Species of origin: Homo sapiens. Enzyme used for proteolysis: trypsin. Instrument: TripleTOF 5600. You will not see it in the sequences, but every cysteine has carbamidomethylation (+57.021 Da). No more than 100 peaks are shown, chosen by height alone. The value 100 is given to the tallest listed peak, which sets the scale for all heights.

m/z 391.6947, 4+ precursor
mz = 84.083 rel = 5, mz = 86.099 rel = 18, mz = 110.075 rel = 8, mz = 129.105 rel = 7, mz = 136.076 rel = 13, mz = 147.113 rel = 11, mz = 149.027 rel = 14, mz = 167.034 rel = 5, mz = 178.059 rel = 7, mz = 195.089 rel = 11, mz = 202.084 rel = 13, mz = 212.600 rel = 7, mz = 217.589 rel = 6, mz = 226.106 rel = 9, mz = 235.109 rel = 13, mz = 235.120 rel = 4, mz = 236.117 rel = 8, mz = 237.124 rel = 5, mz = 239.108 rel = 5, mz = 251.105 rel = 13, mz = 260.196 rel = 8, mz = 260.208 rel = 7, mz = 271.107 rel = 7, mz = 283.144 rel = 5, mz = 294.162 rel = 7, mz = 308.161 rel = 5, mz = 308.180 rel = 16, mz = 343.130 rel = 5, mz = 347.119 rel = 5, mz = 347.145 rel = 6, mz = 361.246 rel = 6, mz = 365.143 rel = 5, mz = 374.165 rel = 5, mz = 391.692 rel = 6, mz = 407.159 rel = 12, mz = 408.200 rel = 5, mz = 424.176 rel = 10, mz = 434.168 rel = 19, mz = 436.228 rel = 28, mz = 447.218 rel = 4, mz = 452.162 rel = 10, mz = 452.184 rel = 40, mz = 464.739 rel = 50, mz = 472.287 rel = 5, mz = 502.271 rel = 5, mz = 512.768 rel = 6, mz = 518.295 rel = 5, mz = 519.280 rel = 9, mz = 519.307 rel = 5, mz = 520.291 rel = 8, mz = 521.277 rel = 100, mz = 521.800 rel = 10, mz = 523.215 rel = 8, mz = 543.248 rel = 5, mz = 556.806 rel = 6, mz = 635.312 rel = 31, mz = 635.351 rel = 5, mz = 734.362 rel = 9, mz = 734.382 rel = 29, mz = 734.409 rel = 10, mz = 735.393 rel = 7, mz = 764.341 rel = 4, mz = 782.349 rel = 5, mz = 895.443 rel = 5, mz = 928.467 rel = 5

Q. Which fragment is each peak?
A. y1+ 147.113, y2+ 260.196, y3+ 361.246, y4+ 521.277, y5+ 635.312, y6+ 734.382, y7++ 436.228, y8+ 928.467, y8++ 464.739, y10++ 556.806, b2+ 251.105, b3+ 365.143, b4+ 452.184, b5+ 523.215, y9-NH3++ 512.768, b4-H2O+ 434.168, int. GH 195.089, int. SN 202.084, int. GHVN 408.200, immonium L/I 86.099, immonium Y 136.076

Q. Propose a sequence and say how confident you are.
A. YSNSALGHVNCTIK [very strong, 99%]

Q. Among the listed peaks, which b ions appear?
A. b2, b3, b4 and b5.

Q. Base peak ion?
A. The peak at m/z 521.277 belongs to y4+, i.e. the last 4 residues (CTIK), charge 1+.